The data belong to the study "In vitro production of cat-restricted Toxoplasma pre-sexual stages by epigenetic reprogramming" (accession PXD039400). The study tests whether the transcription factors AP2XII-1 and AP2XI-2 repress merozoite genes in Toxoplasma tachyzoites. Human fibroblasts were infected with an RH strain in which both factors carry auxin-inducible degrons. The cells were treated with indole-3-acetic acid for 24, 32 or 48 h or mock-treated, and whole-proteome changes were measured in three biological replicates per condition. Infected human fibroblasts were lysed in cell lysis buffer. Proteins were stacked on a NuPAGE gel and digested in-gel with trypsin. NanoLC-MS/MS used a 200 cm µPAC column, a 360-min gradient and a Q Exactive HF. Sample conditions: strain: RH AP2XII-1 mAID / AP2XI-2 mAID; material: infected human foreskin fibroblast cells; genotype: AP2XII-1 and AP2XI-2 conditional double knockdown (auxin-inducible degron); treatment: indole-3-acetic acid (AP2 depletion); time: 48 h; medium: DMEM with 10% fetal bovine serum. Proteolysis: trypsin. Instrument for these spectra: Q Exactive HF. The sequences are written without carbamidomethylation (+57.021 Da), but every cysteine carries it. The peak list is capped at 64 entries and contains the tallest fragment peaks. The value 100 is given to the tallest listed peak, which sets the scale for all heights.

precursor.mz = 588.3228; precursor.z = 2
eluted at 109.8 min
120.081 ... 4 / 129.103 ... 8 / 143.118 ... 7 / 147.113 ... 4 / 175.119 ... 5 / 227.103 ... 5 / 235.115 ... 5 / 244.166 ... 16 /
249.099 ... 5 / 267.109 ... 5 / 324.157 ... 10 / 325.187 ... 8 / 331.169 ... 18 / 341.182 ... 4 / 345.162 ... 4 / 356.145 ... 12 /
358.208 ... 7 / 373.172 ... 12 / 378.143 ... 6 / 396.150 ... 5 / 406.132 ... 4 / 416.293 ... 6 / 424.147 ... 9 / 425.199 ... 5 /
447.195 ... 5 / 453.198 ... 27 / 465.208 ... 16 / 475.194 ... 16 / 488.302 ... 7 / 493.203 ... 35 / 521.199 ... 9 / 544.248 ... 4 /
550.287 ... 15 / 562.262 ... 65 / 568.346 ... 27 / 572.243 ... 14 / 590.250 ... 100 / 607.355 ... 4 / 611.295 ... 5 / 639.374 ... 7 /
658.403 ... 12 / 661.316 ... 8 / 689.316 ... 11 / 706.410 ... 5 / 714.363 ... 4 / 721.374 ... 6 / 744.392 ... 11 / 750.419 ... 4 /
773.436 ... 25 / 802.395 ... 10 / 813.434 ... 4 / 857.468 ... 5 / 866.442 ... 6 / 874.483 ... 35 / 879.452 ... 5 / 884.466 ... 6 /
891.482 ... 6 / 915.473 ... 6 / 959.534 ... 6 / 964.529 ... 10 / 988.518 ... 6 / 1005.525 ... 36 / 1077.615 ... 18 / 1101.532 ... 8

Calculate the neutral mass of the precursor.
The value is 1174.631 Da, the product of (m/z − 1.00728) and 2.

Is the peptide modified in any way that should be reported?
Yes, the peptide has deamidation on N5.

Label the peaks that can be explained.
147.113 = y1 +K, 488.302 = y4 +LEV, 658.403 = y6 +GL, 773.436 = y7 +N[+0.9840], 874.483 = y8 +T, 1005.525 = y9 +M, 129.103 = y1-H2O, 857.468 = y8-NH3, 988.518 = y9-NH3, 143.118 = a2

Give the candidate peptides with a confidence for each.
AVMTN[+0.9840]GLLEVK (prob. 99%)

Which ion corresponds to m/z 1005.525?
Assignment for m/z 1005.525: y9, i.e. the last 9 residues (MTNGLLEVK), charge 1+.

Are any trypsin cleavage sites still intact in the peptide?
It has none.

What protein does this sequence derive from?
Heat shock protein (BN1205_022700, A0A125YY58, Toxoplasma gondii), residues 147 to 157.

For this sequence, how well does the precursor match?
Calculated m/z: 588.3207; error: +3.6 ppm.